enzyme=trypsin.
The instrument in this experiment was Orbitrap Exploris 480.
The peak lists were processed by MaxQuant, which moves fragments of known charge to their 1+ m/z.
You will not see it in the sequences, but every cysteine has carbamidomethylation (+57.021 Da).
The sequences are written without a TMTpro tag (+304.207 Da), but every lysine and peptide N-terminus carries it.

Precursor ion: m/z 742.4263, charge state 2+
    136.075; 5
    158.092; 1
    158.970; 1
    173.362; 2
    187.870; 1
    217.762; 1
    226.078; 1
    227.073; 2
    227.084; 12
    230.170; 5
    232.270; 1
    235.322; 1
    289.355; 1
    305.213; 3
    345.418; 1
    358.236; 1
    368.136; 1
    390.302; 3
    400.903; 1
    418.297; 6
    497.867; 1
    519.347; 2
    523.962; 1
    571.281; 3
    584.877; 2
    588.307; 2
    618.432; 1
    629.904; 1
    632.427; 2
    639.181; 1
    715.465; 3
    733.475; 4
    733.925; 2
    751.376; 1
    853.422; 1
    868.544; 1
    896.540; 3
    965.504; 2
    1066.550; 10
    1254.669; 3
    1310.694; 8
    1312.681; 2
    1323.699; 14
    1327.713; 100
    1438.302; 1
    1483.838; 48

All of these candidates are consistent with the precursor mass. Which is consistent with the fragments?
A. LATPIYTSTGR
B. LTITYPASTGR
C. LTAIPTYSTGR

LTITYPASTGR (B).

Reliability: firm, 99%
Labelled peaks:
136.08: imm Y
158.09: y1-NH3+
305.21: whole tag
390.30: a1+
418.30: b1+
519.35: b2+
571.28: y6-NH3+
588.31: y6+
632.43: b3+
715.47: b4-H2O+
733.48: b4+
751.38: y7+
868.54: a5+
896.54: b5+
965.50: y9+
1066.55: y10+
1483.84: precursor+